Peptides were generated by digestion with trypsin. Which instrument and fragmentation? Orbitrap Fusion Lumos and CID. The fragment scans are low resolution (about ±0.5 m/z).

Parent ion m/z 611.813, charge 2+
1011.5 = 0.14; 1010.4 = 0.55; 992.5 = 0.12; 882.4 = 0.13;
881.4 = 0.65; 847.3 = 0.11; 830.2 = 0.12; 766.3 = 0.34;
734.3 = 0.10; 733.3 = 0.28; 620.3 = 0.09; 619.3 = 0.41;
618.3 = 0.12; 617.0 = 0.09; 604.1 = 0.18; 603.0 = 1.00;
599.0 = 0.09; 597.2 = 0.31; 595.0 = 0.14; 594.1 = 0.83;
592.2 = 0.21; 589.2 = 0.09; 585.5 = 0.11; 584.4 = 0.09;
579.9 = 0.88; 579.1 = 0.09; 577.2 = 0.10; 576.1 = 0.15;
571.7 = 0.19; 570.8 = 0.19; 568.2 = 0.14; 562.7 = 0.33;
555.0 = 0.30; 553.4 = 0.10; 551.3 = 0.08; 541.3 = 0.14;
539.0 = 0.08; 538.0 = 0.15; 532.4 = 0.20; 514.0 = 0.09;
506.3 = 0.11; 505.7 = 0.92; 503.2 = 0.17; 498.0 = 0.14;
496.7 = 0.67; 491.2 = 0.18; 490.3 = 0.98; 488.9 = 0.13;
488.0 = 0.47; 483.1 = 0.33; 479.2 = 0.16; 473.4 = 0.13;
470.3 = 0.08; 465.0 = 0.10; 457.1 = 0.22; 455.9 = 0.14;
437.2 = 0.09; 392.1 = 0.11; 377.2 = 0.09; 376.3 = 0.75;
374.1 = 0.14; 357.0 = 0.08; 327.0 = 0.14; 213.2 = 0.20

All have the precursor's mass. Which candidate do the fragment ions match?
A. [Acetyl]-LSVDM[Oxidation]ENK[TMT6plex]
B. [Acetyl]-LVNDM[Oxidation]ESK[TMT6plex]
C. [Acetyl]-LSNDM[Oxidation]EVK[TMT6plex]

Pick A, [Acetyl]-LSVDM[Oxidation]ENK[TMT6plex]. Ion matches (b and y): 9 for A, 3 for B and 6 for C.

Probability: 0.99
Annotation: [(376.3, "y1"), (377.2, "y1 13C"), (457.1, "b4"), (490.3, "y2"), (491.2, "y2 13C"), (603.0, "p-H2O 2+"), (619.3, "y3"), (620.3, "y3 13C"), (733.3, "b6"), (734.3, "b6 13C"), (766.3, "y4"), (830.2, "b7-NH3"), (847.3, "b7"), (881.4, "y5"), (882.4, "y5 13C")]